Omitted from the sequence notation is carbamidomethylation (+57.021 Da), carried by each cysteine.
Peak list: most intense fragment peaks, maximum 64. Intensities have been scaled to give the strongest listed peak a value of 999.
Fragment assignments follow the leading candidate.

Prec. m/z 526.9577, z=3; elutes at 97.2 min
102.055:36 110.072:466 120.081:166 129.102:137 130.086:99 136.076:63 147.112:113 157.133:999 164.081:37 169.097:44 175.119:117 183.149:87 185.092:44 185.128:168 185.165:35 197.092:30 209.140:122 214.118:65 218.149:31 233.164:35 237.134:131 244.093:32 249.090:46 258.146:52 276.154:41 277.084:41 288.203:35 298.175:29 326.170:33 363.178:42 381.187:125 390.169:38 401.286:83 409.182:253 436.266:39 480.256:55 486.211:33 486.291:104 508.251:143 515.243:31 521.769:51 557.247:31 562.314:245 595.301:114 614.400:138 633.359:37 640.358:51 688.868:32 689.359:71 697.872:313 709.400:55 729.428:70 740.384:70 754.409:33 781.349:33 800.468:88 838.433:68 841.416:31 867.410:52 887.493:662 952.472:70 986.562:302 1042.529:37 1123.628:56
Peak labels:
110.072  immonium H
157.133  a2
175.119  y1
185.128  b2
209.140  internal VH-CO
214.118  internal NV
237.134  internal VH
258.146  internal VSA
288.203  y2
401.286  y3
409.182  internal DGVH
562.314  y10^2
614.400  y5
640.358  y12^2
688.868  y13-H2O^2
689.359  y13-NH3^2
697.872  y13^2
729.428  y6
754.409  y14^2
800.468  y7
887.493  y8
986.562  y9
1123.628  y10
Leading candidate: AIDGVHVSADNVLLR
Posterior probability: 99%
Modified residues: none
Formula: C68H115N21O22
Calculated monoisotopic mass: 1577.8526 Da
Backbone bonds with an ion: 12 of 14
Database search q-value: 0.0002
Neutral mass: 1577.851 Da
Stretches of unproven order: G4-V5, N11-V12

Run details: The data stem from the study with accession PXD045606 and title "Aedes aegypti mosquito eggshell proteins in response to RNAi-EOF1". The sample analysed here came from Aedes aegypti aegypti. Sample conditions: material: eggshell from mature ovarian follicles; extract: 6 M guanidine hydrochloride extraction, gel band; time: 4 days after blood meal. Cleaved with trypsin. Instrument: Q Exactive Plus.